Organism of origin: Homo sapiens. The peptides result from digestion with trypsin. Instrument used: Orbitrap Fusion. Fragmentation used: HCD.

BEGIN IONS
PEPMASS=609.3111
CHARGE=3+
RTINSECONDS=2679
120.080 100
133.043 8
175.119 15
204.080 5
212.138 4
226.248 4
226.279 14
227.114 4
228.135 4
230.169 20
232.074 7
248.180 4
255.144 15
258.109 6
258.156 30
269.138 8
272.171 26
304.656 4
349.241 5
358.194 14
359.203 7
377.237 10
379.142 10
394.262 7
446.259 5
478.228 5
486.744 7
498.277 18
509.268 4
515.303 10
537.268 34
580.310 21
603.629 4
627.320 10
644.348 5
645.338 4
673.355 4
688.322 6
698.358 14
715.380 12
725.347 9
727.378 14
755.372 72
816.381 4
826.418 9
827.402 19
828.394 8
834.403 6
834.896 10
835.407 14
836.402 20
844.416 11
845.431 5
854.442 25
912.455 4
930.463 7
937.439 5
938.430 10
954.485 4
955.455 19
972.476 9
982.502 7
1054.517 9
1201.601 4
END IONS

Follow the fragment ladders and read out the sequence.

Since the precursor at m/z 609.3111 has charge 3+, its neutral mass is 1824.911 Da.

y ions: C-terminus first, starting mass water plus a proton (19.018):
y1 175.119: +156.101 = R
y2 272.171: +97.052 = P
y4 515.303: +243.132 = a gap (could be R + S, in either order)
y5 644.348: +129.045 = E
y6 715.380: +71.032 = A
y7 844.416: +129.036 = E
y8 972.476: +128.060 = Q
Subtracting the last y ion from MH+: 853.44 = a gap of unknown composition

b series (read from the N-terminus; start 1.007, a proton):
b1 377.237: +376.230 = F with the terminal +229.16
b2 537.268: +160.031 = C(+57.02)
b4 755.372: +218.104 = a gap (could be A + F, in either order)
b5 854.442: +99.070 = V
b6 982.502: +128.060 = Q

What the steps support is [+229.1629]-FC[+57.0215]<218.104>VQEAE<243.132>PR; they leave the rest open.

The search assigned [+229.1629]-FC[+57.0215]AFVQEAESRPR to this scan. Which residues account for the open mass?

- AF: calculated 218.106, observed 218.104
- SR: calculated 243.133, observed 243.132
Calculated mass 1824.914 Da; observed 1824.911 Da.

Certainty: almost certain, 99%
Fragment ions:
- 120.080: F immonium
- 133.043: C(cam) immonium
- 175.119: y1
- 204.080: int(C[+57.0215]A-CO)
- 228.135: int(VQ)
- 230.169: tag ion
- 232.074: int(C[+57.0215]A)
- 255.144: y2-NH3
- 258.109: int(QE)
- 258.156: y4^2
- 272.171: y2
- 349.241: a1
- 358.194: y6^2
- 377.237: b1
- 379.142: int(C[+57.0215]AF)
- 478.228: y8-NH3^2
- 486.744: y8^2
- 498.277: y4-NH3
- 509.268: a2
- 515.303: y4
- 537.268: b2
- 580.310: a3
- 603.629: parent-NH3^3
- 627.320: y5-NH3
- 644.348: y5
- 645.338: y11^2
- 698.358: y6-NH3
- 715.380: y6
- 725.347: y12^2
- 727.378: a4
- 755.372: b4
- 827.402: y7-NH3
- 844.416: y7
- 854.442: b5
- 955.455: y8-NH3
- 972.476: y8
- 982.502: b6
- 1054.517: y9-NH3
- 1201.601: y10-NH3